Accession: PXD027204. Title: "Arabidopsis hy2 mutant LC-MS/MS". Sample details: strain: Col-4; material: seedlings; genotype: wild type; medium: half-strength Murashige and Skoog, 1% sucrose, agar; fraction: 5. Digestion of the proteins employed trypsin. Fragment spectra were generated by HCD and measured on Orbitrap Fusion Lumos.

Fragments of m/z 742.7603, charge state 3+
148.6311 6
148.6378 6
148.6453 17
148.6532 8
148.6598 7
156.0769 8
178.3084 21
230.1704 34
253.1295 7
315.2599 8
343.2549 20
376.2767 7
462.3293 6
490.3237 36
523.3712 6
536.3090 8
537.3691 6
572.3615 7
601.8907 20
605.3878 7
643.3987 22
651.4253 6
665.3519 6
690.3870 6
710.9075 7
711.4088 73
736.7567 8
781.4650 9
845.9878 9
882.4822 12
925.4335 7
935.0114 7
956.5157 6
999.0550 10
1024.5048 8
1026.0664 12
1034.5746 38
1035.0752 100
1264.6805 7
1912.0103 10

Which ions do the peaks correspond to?
376.2767 = y1 +K(tmt) | 536.3090 = y2 +C(cam) | 665.3519 = y3 +E | 925.4335 = y5 +ME | 1024.5048 = y6 +V | 537.3691 = b3^2 +(tmt)-K(tmt)K(tmt)E | 601.8907 = b4^2 +E | 651.4253 = b5^2 +V | 781.4650 = b7^2 +ME | 845.9878 = b8^2 +E | 736.7567 = parent-H2O^3 | 230.1704 = whole tag

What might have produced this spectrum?
(tmt)-K(tmt)K(tmt)EEVMEEC(cam)K(tmt) (firm)

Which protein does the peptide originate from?
Tryptophan--tRNA ligase, chloroplastic/mitochondrial (OVA4, Q8RXE9), residues 329 to 338; the same sequence is also encoded elsewhere (other genes: 3).

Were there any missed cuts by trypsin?
2 (after K1 and K2).

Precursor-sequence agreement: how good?
A theoretical m/z of 742.7596 puts the error at +0.9 ppm.

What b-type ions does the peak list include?
b3, b4, b5, b7 and b8.